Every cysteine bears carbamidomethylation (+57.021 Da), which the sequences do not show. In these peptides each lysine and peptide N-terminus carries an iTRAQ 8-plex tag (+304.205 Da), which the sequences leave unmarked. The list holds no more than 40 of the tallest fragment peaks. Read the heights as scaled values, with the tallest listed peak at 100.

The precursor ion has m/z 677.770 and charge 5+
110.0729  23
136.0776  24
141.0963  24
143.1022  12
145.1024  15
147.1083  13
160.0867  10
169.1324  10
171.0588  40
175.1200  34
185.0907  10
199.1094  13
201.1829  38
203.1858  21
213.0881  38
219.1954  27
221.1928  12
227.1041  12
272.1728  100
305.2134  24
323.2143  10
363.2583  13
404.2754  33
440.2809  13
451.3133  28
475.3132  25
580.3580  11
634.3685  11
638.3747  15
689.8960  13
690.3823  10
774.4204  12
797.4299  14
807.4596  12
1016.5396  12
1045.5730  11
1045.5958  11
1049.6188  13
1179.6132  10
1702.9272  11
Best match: VAYVQLAHGQTFTFPDLFPEKDPR
Conf.: 0.90
Backbone bonds with an ion: 7 of 23
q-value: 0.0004
From protein: Large ribosomal subunit protein uL23m (Mrpl23, O35972)
Species: Mus musculus
Residues the ladder does not order: V4-A7, H8-F18, P19-D22
Assigned peaks:
immonium H	110.0729
immonium Y	136.0776
y(1)	175.1200
y(2)	272.1728
b(1)	404.2754
b(2)	475.3132
b(3)	638.3747
PEKD internal	774.4204
y(6)	1045.5958
b(7)	1049.6188
b(13)-H2O	1702.9272

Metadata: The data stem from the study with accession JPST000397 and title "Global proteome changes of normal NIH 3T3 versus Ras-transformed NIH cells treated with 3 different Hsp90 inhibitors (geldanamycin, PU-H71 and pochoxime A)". The sample comes from Mus musculus. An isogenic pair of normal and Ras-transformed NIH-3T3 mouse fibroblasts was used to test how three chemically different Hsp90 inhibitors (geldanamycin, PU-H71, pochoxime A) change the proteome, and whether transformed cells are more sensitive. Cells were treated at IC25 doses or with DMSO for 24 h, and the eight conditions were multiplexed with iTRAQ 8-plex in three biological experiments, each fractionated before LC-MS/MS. The proteins underwent trypsin digestion. Instrument | TripleTOF 5600.